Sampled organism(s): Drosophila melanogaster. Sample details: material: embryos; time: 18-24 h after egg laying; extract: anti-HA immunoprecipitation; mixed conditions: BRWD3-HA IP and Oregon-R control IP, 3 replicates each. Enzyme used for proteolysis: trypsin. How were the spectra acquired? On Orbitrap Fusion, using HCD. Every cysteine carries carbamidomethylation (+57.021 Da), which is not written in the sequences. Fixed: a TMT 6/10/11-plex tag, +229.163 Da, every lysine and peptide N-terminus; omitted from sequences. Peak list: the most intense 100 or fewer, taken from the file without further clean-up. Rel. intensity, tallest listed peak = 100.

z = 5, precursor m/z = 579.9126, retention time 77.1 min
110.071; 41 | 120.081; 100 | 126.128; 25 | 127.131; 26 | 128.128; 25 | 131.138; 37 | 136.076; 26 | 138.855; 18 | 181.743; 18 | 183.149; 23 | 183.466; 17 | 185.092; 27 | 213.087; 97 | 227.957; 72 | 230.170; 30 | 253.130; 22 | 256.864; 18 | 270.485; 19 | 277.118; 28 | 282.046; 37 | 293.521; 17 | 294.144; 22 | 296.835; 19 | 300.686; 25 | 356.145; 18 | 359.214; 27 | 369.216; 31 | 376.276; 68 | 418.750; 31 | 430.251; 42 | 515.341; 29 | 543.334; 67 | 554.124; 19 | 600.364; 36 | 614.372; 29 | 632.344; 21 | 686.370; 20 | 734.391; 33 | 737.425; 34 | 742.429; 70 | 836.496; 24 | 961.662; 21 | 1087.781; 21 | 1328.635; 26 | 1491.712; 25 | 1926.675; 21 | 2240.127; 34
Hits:
1. EAIAQFEVPDVPEEYIVHSHK, near certain
Calculated monoisotopic mass: 2894.5220 Da | Explained intensity: 67% | Cleavages seen: 10 of 20 | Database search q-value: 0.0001 | Protein: GEO09167p1 (Nph, Q9VAC4) | Residues: 15-35 | Measured neutral mass: 2894.527 Da | Stretches of unproven order: F6-V11, P12-I16, S19-H20
Fragment assignments: 110.071 -> imm(H) | 120.081 -> imm(F) | 126.128 -> reporter ion | 127.131 -> reporter ion | 128.128 -> reporter ion | 131.138 -> reporter ion | 136.076 -> imm(Y) | 185.092 -> internal PD-CO | 213.087 -> internal PD | 230.170 -> tag ion | 277.118 -> internal FE | 300.686 -> y3 2+ | 356.145 -> internal PEE | 359.214 -> b1 | 369.216 -> y4 2+ | 376.276 -> y1 | 418.750 -> y5 2+ | 430.251 -> b2 | 515.341 -> a3 | 543.334 -> b3 | 600.364 -> y3 | 614.372 -> b4 | 734.391 -> y10 2+ | 737.425 -> y4 | 742.429 -> b5 | 836.496 -> y5